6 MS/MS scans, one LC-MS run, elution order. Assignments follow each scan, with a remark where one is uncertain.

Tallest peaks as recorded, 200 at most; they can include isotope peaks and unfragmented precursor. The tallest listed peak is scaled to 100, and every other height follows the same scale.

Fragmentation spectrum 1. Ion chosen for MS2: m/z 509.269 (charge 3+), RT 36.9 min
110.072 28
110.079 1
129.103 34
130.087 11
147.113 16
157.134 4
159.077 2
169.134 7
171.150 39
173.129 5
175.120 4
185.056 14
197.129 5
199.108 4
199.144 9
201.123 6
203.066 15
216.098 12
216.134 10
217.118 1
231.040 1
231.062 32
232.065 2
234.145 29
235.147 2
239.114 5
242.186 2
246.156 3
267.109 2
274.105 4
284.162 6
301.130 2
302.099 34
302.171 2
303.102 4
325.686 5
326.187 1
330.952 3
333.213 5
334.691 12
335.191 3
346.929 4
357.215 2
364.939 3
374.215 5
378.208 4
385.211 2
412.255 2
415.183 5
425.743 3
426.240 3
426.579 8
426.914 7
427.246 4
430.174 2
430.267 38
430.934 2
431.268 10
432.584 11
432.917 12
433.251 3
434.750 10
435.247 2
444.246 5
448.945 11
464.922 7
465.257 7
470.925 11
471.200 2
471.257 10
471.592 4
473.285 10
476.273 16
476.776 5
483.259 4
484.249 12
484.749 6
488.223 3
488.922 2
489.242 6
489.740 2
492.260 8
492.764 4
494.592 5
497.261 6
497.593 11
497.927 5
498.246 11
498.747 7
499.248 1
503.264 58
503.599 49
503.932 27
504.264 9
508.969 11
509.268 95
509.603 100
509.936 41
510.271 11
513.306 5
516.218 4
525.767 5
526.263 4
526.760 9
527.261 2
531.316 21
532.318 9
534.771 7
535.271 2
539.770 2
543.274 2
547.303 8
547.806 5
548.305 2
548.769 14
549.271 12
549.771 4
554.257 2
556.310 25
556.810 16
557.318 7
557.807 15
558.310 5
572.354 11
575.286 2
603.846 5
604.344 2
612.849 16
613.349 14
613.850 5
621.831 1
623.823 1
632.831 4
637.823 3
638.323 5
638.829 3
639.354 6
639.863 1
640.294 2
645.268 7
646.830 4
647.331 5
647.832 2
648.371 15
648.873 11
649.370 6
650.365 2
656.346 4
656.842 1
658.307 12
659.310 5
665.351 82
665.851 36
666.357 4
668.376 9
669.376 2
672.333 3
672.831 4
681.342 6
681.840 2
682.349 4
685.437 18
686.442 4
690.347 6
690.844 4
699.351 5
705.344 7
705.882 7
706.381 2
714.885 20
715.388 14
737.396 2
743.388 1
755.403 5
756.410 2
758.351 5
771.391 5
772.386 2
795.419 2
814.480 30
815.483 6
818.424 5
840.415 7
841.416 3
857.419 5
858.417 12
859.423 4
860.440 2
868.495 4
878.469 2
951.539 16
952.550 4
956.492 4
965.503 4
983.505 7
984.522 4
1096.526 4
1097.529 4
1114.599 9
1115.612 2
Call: DDALKN[Deamidated]LSHTPVSK [high, 99%]
Matched intensity: 64%
Source protein: Carbohydrate sulfotransferase 10 (CHST10, O43529)
Location: 94-107
Stretches of unproven order: none
Explained peaks:
parent+++ M+1 509.603
parent+++ 509.268
parent-H2O+++ 503.264
parent-H2O+++ M+1 503.599
parent+++ M+2 509.936
y4 430.267
y1-H2O 129.103
b3 302.099
b2 231.062
y2 234.145
imm(H) 110.072
parent-H2O+++ M+2 503.932
y10++ 556.310
y5 531.316
y11++ 612.849
y1 147.113
y10++ M+1 556.810
y12++ 648.371
a2 203.066
b10++ 548.769
y11++ M+1 613.349
b6 658.307
y6++ 334.691
b8 858.417
y12+++ M+1 432.917
b10++ M+1 549.271
y13+++ 470.925
y12++ M+1 648.873
y1-NH3 130.087
y12+++ 432.584
parent+++ M+3 510.271
b9++ 498.246
y4 M+1 431.268
y2-H2O 216.134
y13+++ M+1 471.257
y8++ 434.750
y5 M+1 532.318
parent-H2O+++ M+3 504.264
y6 668.376
y10-H2O++ 547.303
y9++ 492.260
int. PV-CO 169.134
y13++ 705.882
b9++ M+1 498.747
b8-H2O 840.415
y12++ M+2 649.370
int. PVS 284.162
b9-H2O++ 489.242
int. LS 201.123
b13-H2O++ 681.342
b13++ 690.347
b7 771.391
int. LS-CO 173.129
b4 415.183
y6-H2O++ 325.686
b12++ M+1 647.331
b6 M+1 659.310
int. HT 239.114
y7 755.403
y5-H2O 513.306
y11-H2O++ 603.846
int. PV 197.129
int. KN[Deamidated]LS 444.246
y10-H2O++ M+1 547.806
y3 333.213
b12-NH3++ 638.323
y11++ M+2 613.850
b8 M+1 859.423
y7++ 378.208
b3 M+1 303.102
y13+++ M+2 471.592
y9++ M+1 492.764
y8 868.495
int. TP 199.108
a3 274.105
b10++ M+2 549.771
b12++ 646.830
b10 1096.526
y9-H2O++ 483.259
y9-H2O 965.503
b10 M+1 1097.529
b13++ M+1 690.844
b8-H2O M+1 841.416
b12-NH3++ M+1 638.829
y8-NH3++ 426.240
y12+++ M+2 433.251
b12-H2O++ 637.823
y6++ M+1 335.191
y8-H2O++ 425.743
y2 M+1 235.147
y8++ M+1 435.247
b5 543.274
y11-H2O++ M+1 604.344
y6 M+1 669.376
int. TPVS 385.211
y13++ M+1 706.381
b6-H2O 640.294
b2 M+1 232.065
b13-H2O++ M+1 681.840
b10-H2O++ 539.770
y10-H2O++ M+2 548.305
b9-H2O++ M+1 489.740
int. LK 242.186
y4-H2O 412.255
y6-H2O 650.365
int. LKN[Deamidated] 357.215
y7 M+1 756.410
b12++ M+2 647.832
y7-H2O 737.396
b9++ M+2 499.248
y6-H2O++ M+1 326.187
y2-NH3 217.118

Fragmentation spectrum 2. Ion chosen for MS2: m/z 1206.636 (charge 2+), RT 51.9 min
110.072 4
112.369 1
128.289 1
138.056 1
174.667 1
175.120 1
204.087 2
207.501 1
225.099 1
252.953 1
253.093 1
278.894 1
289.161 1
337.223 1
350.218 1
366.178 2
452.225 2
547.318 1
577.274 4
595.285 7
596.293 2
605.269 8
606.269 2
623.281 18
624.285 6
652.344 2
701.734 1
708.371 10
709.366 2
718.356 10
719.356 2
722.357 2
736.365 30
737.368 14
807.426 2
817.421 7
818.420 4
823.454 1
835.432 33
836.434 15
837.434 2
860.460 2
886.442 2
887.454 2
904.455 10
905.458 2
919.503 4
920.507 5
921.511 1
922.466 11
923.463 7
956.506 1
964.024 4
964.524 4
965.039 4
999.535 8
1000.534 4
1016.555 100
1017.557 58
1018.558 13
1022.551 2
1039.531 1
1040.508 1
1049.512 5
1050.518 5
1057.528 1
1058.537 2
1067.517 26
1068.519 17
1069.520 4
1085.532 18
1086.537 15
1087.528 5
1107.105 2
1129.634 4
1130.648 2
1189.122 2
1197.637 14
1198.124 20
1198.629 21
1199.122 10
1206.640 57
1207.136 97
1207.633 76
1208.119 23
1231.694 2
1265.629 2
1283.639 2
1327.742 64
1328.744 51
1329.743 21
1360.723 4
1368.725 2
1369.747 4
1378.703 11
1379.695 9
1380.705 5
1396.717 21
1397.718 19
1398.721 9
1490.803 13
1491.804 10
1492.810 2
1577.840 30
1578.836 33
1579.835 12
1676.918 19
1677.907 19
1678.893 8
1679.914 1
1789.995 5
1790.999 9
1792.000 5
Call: EAGIDHLVSYPTIPPGITVYNR [high, 99%]
Matched intensity: 88%
Source protein: Carbohydrate sulfotransferase 10 (CHST10, O43529)
Location: 296-317
Stretches of unproven order: E1-D5, P11-T12, P15-I17, T18-V19
Explained peaks:
y9 1016.555
parent++ M+1 1207.136
parent++ M+2 1207.633
y12 1327.742
y9 M+1 1017.557
parent++ 1206.640
y12 M+1 1328.744
y14 M+1 1578.836
b8 835.432
b7 736.365
y14 1577.840
b10-H2O 1067.517
b13 1396.717
y12 M+2 1329.743
y15 1676.918
b13 M+1 1397.718
y15 M+1 1677.907
b10 1085.532
b6 623.281
b10-H2O M+1 1068.519
b10 M+1 1086.537
b8 M+1 836.434
parent-H2O++ 1197.637
b7 M+1 737.368
y9 M+2 1018.558
y13 1490.803
y14 M+2 1579.835
b9 922.466
b13-H2O 1378.703
b7-H2O 718.356
y13 M+1 1491.804
a7 708.371
b9-H2O 904.455
y16 M+1 1790.999
b13 M+2 1398.721
b13-H2O M+1 1379.695
y9-NH3 999.535
b6-H2O 605.269
b8-H2O 817.421
b9 M+1 923.463
a6 595.285
b6 M+1 624.285
y16 M+2 1792.000
y16 1789.995
y8 M+1 920.507
b13-H2O M+2 1380.705
y9-NH3 M+1 1000.534
b8-H2O M+1 818.420
b10-H2O M+2 1069.520
y8 919.503
y17++ 964.024
imm(H) 110.072
y17++ M+1 964.524
y10 1129.634
b9-H2O M+1 905.458
b12-H2O 1265.629
b12 1283.639
int. IDH 366.178
y13 M+2 1492.810
a13 1368.725
y5 652.344
b6-H2O M+1 606.269
y3 452.225
b8 M+2 837.434
b7-H2O M+1 719.356
a6 M+1 596.293
y8 M+2 921.511
y1 175.120
int. DH 253.093
int. HLV 350.218
y2 289.161
int. DH-CO 225.099

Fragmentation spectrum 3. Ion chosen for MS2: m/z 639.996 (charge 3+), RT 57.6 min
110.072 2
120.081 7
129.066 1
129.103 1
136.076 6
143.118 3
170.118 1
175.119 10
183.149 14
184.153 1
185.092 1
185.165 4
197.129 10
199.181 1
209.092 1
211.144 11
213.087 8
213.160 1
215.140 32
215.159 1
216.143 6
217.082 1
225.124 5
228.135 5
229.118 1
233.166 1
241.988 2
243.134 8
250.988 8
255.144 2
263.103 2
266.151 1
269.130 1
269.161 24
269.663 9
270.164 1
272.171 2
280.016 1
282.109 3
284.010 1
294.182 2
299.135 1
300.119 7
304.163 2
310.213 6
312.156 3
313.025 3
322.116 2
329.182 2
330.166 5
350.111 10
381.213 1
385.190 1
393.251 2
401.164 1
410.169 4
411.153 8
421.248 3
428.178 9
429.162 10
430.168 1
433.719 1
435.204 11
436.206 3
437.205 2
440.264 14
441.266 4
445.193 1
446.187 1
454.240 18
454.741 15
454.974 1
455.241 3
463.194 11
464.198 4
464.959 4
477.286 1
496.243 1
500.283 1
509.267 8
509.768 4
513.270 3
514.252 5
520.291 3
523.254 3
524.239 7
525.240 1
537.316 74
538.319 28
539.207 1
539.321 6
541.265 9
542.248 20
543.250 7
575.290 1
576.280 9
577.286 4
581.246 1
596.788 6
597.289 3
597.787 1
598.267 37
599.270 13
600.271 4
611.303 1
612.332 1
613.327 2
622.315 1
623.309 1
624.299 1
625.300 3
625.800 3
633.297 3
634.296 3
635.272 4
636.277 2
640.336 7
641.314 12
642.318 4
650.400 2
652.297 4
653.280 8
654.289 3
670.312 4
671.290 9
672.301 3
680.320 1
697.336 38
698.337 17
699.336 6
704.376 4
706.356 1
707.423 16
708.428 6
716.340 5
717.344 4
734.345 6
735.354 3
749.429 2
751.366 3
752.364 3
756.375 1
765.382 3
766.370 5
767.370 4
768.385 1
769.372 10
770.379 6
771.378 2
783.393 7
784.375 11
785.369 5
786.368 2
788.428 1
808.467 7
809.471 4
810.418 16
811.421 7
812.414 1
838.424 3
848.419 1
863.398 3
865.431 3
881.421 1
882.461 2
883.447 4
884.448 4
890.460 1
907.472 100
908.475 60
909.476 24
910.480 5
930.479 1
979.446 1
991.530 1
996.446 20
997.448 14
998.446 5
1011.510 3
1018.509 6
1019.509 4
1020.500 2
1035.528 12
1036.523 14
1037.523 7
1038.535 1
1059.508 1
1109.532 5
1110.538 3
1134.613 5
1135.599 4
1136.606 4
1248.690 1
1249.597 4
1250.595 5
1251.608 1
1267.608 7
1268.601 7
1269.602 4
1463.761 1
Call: ELPDSQLVQ[Deamidated]PLVYMER [fairly high, 85%]; alternatively ELPDSQ[Deamidated]LVQPLVYMER [very low, 15%]
Matched intensity: 51%
Source protein: Carbohydrate sulfotransferase 10 (CHST10, O43529)
Location: 69-84
Stretches of unproven order: E1-L2, P3-D4
Explained peaks, assuming the first:
y7 907.472
y7 M+1 908.475
y5 697.336
y4 598.267
a2 215.140
y7 M+2 909.476
b5 542.248
y7++ 454.240
y5 M+1 698.337
y6 810.418
y7++ M+1 454.741
y8 1036.523
int. LP-CO 183.149
y4 M+1 599.270
int. LP 211.144
y3 435.204
y1 175.119
int. PDSQ 428.178
int. PDSQL 541.265
int. PD 213.087
b6-NH3 653.280
b2 243.134
y8 M+1 1037.523
int. PDSQLV 640.336
int. PDS 300.119
y6 M+1 811.421
b5-H2O 524.239
b7 783.393
b5 M+1 543.250
y8-H2O 1018.509
imm(Y) 136.076
int. PLV 310.213
y5 M+2 699.336
a2 M+1 216.143
y7 M+3 910.480
a5 514.252
b7-NH3 766.370
b2-H2O 225.124
y8-H2O M+1 1019.509
b6 670.312
y4 M+2 600.271
int. LV-CO 185.165
b7-NH3 M+1 767.370
b6-H2O 652.297
b7-H2O 765.382
b9 1011.510
int. PDS-H2O 282.109
b6-NH3 M+1 654.289
y7++ M+2 455.241
b8-NH3 865.431
y14++ 838.424
y3 M+1 436.206
y2 304.163
b8 882.461
int. SQL 329.182
int. LP-CO M+1 184.153
y8 M+2 1038.535
int. PD-CO 185.092
int. LV 213.160
y4-NH3 581.246
int. VQ[Deamidated] 229.118
y12 1463.761
b5-H2O M+1 525.240

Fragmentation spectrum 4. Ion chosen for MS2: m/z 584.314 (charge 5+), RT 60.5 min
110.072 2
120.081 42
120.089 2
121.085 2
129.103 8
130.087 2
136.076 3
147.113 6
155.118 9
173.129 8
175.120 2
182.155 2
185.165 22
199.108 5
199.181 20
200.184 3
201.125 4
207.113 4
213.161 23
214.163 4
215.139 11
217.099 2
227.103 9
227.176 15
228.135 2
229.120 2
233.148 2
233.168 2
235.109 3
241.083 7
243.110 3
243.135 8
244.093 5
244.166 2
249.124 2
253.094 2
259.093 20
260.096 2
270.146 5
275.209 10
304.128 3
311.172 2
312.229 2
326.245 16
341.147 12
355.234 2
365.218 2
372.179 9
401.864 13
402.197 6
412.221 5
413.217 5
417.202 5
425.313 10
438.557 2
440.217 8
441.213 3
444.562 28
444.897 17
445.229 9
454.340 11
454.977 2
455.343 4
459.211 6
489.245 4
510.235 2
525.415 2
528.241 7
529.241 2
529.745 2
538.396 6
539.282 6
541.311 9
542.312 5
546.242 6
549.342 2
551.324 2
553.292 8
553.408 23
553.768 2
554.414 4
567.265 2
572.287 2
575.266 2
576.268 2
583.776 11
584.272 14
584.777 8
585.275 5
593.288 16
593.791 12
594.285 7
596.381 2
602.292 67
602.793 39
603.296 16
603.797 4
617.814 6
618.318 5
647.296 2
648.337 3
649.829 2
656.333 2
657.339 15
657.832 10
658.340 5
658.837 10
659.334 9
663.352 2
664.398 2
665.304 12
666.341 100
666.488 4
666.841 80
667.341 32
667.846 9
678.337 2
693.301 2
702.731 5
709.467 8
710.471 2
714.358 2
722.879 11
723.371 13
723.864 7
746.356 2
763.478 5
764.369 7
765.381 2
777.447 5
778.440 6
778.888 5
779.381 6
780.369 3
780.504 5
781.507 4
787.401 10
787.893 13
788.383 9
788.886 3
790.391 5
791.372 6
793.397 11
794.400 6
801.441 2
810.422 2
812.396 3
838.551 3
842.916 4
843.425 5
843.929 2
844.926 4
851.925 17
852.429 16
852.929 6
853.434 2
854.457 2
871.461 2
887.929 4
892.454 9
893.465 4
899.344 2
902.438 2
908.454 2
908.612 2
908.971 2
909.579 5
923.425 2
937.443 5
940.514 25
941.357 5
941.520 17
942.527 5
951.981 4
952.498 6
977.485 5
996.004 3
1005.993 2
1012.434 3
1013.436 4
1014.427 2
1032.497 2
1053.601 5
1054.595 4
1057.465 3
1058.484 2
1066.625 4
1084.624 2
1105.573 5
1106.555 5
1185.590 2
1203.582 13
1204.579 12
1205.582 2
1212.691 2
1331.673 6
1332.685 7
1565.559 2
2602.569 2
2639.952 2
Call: not identified

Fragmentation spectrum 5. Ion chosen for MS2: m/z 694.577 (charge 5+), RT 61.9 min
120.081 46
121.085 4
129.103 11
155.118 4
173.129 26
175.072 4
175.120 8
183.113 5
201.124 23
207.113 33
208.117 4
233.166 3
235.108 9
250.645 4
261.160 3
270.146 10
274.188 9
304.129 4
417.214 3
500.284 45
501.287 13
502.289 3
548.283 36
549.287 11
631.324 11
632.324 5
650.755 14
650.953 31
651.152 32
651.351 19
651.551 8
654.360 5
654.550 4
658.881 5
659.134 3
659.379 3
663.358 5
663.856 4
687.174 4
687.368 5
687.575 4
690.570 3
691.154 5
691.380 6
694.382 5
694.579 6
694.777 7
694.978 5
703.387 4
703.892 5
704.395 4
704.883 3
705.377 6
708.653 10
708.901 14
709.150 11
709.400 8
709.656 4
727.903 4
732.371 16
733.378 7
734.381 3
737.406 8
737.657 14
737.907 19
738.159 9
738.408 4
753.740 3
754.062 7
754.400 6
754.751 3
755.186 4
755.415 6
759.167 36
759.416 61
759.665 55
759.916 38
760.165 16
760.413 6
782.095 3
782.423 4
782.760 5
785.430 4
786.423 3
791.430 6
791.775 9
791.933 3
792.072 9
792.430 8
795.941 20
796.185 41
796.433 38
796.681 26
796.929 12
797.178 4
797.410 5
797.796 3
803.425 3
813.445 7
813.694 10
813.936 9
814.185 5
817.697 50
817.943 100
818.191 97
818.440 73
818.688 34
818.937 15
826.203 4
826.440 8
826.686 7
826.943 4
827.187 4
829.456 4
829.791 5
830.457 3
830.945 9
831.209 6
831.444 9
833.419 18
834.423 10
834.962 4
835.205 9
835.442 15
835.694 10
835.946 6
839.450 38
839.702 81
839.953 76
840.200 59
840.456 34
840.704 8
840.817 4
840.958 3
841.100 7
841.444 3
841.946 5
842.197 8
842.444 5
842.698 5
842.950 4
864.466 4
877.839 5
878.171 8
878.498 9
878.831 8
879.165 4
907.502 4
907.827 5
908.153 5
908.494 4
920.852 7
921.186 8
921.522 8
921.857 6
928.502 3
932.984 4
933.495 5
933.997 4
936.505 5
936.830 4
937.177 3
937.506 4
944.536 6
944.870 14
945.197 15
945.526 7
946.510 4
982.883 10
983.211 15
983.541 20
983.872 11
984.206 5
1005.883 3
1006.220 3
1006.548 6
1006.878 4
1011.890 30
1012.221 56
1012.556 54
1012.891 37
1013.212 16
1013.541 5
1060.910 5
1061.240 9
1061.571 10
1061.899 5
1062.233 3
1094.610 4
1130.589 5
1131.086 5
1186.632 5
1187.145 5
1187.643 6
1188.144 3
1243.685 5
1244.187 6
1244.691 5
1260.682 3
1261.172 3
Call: LSSFSDAEIQKRLKTYFKFFIVRDPFER selected as M+1 [fairly high, 85%]
Matched intensity: 24%
Source protein: Carbohydrate sulfotransferase 10 (CHST10, O43529)
Location: 167-194
Stretches of unproven order: L1-S2, I9-K14, T15-K18, F19-D24, P25-E27
Explained peaks:
y24+++ M+1 1012.221
y24+++ M+2 1012.556
imm(F) 120.081
y24+++ M+3 1012.891
y4 548.283
y24+++ 1011.890
a2 173.129
b2 201.124
y23+++ M+2 983.541
y23+++ M+1 983.211
y22+++ M+2 945.197
y22+++ M+1 944.870
y23+++ M+3 983.872
y4 M+1 549.287
y25+++ M+2 1061.571
b3-H2O 270.146
y23+++ 982.883
y20+++ M+2 878.498
y25+++ M+1 1061.240
y21+++ M+1 921.186
y20+++ M+3 878.831
y20+++ M+1 878.171
y1 175.120
y21+++ M+2 921.522
y12-NH3++ 792.430
parent^5 M+2 694.777
y21+++ 920.852
y22+++ M+3 945.526
parent^5 M+1 694.579
y21+++ M+3 921.857
y22+++ 944.536
y20+++ 877.839
b2-H2O 183.113
y25+++ M+3 1061.899
y10++ 663.358
y25+++ 1060.910
y14++ M+1 933.495
parent^5 694.382
parent^5 M+3 694.978
y10-H2O++ 654.360
y14++ 932.984
imm(F) M+1 121.085
y10++ M+1 663.856
y14++ M+2 933.997
b4-H2O 417.214

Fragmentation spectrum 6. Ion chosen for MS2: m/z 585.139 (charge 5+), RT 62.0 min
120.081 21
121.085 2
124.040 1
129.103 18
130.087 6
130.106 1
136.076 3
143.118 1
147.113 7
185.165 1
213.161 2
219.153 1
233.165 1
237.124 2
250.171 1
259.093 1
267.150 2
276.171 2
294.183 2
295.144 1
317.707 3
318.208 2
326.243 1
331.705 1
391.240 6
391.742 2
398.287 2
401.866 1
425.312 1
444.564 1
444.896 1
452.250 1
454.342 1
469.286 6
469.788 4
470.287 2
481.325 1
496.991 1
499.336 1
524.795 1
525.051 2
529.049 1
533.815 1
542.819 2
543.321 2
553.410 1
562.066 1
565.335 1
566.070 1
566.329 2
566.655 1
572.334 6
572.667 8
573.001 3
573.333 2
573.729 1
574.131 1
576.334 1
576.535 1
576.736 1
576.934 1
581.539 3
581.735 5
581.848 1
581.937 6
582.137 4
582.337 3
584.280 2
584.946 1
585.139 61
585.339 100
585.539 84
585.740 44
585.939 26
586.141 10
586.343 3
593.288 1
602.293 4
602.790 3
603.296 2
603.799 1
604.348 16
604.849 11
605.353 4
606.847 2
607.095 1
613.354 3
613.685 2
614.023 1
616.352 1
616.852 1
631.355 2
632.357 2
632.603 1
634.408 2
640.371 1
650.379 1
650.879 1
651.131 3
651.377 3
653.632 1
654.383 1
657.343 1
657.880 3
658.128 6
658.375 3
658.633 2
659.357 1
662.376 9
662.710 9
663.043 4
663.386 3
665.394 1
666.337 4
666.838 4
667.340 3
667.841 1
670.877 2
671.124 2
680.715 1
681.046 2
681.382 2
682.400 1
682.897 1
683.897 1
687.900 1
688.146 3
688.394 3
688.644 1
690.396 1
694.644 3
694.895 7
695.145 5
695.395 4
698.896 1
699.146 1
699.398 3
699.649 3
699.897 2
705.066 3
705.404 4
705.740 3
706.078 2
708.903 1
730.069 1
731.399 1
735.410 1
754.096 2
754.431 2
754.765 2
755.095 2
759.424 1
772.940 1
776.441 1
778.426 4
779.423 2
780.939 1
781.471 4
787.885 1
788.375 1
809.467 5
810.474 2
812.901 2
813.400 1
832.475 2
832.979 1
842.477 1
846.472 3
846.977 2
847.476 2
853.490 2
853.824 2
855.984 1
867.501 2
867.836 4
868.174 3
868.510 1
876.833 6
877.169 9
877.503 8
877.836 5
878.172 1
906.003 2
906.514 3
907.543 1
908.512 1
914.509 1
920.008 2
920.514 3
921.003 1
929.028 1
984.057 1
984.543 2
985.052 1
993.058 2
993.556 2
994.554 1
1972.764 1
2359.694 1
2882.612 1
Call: RLKTYFKFFIVRDPFERLISAFK [high, 99%]
Matched intensity: 69%
Source protein: Carbohydrate sulfotransferase 10 (CHST10, O43529)
Location: 178-200
Stretches of unproven order: R1-K3, I10-D13, F15-L18, S20-A21
Explained peaks:
parent^5 M+1 585.339
parent^5 M+2 585.539
parent^5 585.139
parent^5 M+3 585.740
imm(F) 120.081
y1-H2O 129.103
y10++ 604.348
y10++ M+1 604.849
b21+++ M+1 877.169
y16+++ M+1 662.710
y16+++ 662.376
b21+++ M+2 877.503
b13+++ M+1 572.667
y1 147.113
b13+++ 572.334
y1-NH3 130.087
b21+++ 876.833
b7++ 469.286
parent-NH3^5 M+1 581.937
b21+++ M+3 877.836
b6 809.467
parent-NH3^5 581.735
y17+++ M+1 705.404
parent-NH3^5 M+2 582.137
y16+++ M+2 663.043
a6 781.471
b7++ M+1 469.788
y10++ M+2 605.353
b14++ 906.514
imm(Y) 136.076
y17+++ M+2 705.740
b13+++ M+2 573.001
y17+++ 705.066
parent-H2O^5 581.539
y15+++ 613.354
parent-NH3^5 M+3 582.337
y15+++ M+1 613.685
y2 294.183
y18+++ M+1 754.431
b8++ 542.819
b6 M+1 810.474
b8++ M+1 543.321
b13+++ M+3 573.333
y16++ M+1 993.556
y18+++ 754.096
y18+++ M+2 754.765
b3 398.287
int. FF-CO 267.150
int. IV 213.161
y2-H2O 276.171
y18+++ M+3 755.095
y16++ 993.058
y16-NH3++ 984.543
imm(F) M+1 121.085
b7++ M+2 470.287
y17+++ M+3 706.078
b8-H2O++ 533.815
y4 452.250
y16-NH3++ M+1 985.052
y13-NH3++ 780.939
y1-H2O M+1 130.106
y15+++ M+2 614.023
y16-H2O++ 984.057
int. IV-CO 185.165
b5++ 331.705
b9++ 616.352
int. FF 295.144
y12-NH3++ 731.399
b9++ M+1 616.852
y5 565.335
b4 499.336
b4++ 250.171
b4-H2O 481.325

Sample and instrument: The sample was prepared from Homo sapiens. Digestion of the proteins employed trypsin. The data were collected using HCD fragmentation.